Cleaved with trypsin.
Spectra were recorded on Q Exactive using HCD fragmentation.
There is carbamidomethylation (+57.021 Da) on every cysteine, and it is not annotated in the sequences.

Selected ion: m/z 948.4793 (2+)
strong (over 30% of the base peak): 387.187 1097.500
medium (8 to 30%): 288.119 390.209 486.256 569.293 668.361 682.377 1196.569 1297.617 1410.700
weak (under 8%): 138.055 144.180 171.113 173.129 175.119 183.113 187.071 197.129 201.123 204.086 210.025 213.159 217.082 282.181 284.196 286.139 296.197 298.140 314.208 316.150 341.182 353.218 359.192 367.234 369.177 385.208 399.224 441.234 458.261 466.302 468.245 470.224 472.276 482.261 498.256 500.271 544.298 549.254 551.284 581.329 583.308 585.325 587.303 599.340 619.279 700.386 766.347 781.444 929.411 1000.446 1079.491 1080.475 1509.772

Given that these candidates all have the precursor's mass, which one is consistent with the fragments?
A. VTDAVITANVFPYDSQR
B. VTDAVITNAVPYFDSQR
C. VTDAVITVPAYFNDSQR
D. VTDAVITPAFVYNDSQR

The peptide is VTDAVITVPAYFNDSQR (C). Count of matched b and y ions: 12 for A, 12 for B, 18 for C and 13 for D.

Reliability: secure, 99%
Peak labels:
- y9, 1097.500
- b4, 387.187
- y11, 1297.617
- y12, 1410.700
- b5, 486.256
- y10, 1196.569
- b7-H2O, 682.377
- y3, 390.209
- int. TDA, 288.119
- a4, 359.192
- int. DAV, 286.139
- b3, 316.150
- a5, 458.261
- b5-H2O, 468.245
- b4-H2O, 369.177
- b8-H2O, 781.444
- b6, 599.340
- int. VIT-H2O, 296.197
- b3-H2O, 298.140
- b2, 201.123
- b7, 700.386
- y9-NH3, 1080.475
- b6-H2O, 581.329
- y13, 1509.772
- y6, 766.347
- y1, 175.119
- int. DAVI, 399.224
- int. AV, 171.113
- y7, 929.411
- y8, 1000.446
- int. TD, 217.082
- int. VI, 213.159
- y9++, 549.254
- int. AVI, 284.196
- y5, 619.279
- int. DA, 187.071
- int. VP, 197.129
- y9-H2O, 1079.491
- int. VIT, 314.208
- a2, 173.129
- b2-H2O, 183.113